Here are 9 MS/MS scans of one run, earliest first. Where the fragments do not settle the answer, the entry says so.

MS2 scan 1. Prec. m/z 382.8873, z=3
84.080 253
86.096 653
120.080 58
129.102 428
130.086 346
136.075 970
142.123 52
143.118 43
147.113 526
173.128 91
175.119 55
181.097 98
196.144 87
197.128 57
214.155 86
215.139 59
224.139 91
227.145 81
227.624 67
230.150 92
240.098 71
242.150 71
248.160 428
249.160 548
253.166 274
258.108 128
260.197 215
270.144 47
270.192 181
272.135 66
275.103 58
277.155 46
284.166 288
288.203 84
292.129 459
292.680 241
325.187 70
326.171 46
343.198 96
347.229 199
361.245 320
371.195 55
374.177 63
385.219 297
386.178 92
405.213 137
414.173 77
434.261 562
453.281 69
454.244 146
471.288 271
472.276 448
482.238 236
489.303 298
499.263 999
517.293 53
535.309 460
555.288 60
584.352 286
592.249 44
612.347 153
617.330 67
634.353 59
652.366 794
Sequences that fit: no confident match

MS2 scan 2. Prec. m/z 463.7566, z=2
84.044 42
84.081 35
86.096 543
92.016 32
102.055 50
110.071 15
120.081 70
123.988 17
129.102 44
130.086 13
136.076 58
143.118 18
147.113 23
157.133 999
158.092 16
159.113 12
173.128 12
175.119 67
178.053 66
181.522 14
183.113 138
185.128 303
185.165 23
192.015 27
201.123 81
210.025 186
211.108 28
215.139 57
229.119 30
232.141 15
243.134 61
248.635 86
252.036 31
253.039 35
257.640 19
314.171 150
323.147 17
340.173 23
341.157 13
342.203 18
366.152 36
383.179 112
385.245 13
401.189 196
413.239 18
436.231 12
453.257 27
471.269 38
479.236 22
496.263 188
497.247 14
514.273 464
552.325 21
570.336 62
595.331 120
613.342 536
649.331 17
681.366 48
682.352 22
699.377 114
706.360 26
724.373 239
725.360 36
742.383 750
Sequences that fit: none found

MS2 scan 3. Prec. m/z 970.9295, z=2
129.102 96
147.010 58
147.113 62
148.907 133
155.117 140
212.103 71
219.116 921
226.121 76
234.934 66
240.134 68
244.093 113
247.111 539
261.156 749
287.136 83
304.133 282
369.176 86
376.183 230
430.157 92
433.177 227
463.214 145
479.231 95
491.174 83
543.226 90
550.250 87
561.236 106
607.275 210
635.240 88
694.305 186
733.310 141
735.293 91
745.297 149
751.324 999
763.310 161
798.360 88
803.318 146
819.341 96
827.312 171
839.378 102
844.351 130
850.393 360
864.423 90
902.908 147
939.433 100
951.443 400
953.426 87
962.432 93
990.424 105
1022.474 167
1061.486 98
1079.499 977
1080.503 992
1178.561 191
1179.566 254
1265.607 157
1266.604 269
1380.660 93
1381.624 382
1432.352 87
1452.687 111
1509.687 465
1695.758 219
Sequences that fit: none found

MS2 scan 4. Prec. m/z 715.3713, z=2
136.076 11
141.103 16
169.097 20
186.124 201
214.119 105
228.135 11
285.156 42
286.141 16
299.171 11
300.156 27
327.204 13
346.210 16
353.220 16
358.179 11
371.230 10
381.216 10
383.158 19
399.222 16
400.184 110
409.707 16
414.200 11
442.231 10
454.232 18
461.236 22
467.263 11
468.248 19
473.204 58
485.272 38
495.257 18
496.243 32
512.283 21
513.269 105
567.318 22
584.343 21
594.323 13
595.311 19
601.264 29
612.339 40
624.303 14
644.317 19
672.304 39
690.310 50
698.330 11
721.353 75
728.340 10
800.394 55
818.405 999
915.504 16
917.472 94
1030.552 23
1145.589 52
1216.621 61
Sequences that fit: not identified

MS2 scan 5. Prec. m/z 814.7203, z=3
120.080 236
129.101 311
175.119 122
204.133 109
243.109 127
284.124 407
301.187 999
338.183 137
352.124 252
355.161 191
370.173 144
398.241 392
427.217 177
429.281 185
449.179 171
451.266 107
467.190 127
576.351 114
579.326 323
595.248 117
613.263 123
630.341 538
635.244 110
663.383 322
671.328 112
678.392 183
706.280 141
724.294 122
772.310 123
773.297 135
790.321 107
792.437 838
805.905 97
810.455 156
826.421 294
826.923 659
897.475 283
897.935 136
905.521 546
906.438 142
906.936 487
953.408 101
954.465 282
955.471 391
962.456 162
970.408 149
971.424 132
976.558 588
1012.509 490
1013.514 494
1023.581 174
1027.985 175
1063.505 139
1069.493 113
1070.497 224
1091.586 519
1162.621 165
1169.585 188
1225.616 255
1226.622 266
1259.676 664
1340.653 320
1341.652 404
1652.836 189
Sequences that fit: unassigned
Seems to contain ions of: GTGTANQC[Carbamidomethyl]PTIDGGVDSFSFKPGK, 3+, precursor 814.39. Ions: y2 = 204.133; y3 = 301.187; y4 = 429.281; y5 = 576.351; y6 = 663.383; y7 = 810.455; y9 = 1012.509; y12 = 1225.616; y13 = 1340.653

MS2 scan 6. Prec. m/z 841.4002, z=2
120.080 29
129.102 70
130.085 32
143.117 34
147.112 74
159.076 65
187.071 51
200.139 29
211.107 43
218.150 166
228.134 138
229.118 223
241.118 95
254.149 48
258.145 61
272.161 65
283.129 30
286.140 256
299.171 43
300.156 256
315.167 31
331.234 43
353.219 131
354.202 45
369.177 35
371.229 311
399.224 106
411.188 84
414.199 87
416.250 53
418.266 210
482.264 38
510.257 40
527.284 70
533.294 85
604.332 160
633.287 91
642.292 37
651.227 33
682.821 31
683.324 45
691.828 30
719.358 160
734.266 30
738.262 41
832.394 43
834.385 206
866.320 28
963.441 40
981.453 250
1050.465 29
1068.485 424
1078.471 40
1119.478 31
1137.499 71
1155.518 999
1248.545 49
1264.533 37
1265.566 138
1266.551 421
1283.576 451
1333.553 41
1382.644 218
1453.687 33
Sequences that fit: unassigned

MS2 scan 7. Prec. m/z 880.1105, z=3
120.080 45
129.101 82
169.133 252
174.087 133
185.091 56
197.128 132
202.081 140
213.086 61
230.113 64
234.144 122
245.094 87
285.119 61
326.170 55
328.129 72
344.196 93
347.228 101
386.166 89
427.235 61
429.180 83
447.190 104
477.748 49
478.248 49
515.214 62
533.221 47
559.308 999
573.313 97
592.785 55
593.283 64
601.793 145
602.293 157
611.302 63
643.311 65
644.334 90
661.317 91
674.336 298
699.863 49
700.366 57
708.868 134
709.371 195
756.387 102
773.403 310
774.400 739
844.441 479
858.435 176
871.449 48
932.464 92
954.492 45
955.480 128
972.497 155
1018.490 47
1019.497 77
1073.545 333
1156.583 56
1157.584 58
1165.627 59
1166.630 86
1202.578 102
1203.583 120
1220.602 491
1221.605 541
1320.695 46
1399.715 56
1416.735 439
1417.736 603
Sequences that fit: unidentified

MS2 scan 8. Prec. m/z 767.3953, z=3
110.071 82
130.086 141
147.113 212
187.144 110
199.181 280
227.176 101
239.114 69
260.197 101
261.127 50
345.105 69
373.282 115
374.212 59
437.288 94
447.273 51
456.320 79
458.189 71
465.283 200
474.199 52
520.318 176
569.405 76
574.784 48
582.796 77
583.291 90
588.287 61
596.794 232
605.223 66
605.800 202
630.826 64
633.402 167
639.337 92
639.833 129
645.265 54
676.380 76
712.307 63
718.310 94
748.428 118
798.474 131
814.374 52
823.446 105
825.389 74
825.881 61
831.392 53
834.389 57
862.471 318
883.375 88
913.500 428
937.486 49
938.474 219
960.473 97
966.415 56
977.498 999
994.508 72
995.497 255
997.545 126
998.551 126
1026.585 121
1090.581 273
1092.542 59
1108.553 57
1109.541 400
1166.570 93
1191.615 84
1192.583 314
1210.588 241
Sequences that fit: none found
Seems to contain ions of: IITHPNFNGNTLDNDIM[Oxidation]LIK, 3+, precursor 767.06. Ions: y1 = 147.113; b2 = 227.176; y2 = 260.197; y3 = 373.282; b4 = 465.283; y4 = 520.318; y5 = 633.402; b6 = 676.380; y6 = 748.428; b7 = 823.446; y7 = 862.471; b8 = 937.486; y8 = 977.498; b9 = 994.508; y9 = 1090.581; b10 = 1108.553

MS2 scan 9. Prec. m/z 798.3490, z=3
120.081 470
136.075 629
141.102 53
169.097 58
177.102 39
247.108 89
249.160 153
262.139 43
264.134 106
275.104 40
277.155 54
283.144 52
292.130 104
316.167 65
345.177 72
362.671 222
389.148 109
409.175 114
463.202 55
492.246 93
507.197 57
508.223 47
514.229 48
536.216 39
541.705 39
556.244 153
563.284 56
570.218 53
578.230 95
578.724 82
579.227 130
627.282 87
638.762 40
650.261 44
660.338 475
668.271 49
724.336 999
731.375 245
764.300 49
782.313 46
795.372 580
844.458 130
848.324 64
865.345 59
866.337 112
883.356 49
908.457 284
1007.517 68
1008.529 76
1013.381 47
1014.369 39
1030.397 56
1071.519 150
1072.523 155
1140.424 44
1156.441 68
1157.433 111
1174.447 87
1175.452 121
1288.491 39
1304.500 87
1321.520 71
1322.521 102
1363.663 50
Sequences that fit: no confident match
Seems to contain ions of: QYNFDNTM[Oxidation]SGFYIAPAFM[Oxidation]DK, 3+, precursor 798.01. Ions: y2 = 262.139; b2 = 292.130; y3 = 409.175; y4 = 556.244; y5 = 627.282; b5 = 668.271; y6 = 724.336; b6 = 782.313; y7 = 795.372; b7 = 883.356; y8 = 908.457; b8 = 1030.397; y9 = 1071.519; b10 = 1174.447; b11 = 1321.520

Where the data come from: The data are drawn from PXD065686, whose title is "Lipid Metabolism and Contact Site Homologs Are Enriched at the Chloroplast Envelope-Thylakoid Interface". Sample source (organism): Lathyrus oleraceus. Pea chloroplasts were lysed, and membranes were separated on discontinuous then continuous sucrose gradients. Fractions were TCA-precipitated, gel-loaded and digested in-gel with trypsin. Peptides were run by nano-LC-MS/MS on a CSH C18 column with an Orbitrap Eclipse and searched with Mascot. Protein cleavage by trypsin. What were the spectra measured on? Orbitrap Eclipse.